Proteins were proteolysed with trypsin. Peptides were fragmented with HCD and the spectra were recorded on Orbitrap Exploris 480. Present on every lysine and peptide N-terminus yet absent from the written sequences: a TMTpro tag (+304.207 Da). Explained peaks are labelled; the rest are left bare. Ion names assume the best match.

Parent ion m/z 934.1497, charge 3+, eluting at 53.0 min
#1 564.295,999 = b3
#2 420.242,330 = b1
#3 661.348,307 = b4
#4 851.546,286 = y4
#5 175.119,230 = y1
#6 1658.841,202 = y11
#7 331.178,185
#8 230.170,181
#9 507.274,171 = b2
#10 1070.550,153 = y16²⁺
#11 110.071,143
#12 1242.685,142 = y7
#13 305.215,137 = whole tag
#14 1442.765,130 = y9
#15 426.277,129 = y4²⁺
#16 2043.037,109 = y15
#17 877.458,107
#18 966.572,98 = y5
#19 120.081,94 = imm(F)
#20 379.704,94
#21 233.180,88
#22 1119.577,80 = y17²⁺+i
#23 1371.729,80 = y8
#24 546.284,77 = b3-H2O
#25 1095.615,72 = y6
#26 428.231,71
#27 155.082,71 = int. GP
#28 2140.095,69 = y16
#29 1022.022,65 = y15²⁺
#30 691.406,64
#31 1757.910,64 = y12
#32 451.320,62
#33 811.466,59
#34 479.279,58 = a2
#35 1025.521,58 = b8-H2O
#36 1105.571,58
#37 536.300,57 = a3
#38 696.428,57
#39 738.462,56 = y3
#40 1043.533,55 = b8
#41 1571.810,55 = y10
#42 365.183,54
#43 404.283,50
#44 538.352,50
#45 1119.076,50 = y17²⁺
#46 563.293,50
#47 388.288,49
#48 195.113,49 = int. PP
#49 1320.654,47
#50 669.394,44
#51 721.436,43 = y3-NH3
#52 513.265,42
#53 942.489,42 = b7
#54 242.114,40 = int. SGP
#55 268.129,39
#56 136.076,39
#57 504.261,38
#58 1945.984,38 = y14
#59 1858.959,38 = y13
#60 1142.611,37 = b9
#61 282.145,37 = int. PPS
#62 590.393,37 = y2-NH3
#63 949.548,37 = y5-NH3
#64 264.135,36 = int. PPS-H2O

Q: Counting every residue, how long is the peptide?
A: Residues: 20.

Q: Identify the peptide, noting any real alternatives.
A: DSGPPPSTVSEAEFEDIMKR
P(correct): 0.99

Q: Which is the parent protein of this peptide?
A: Cleavage and polyadenylation specificity factor subunit 7 (CPSF7, Q8N684), residues 324 to 343.

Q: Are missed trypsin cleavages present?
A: After K19; 1 in total.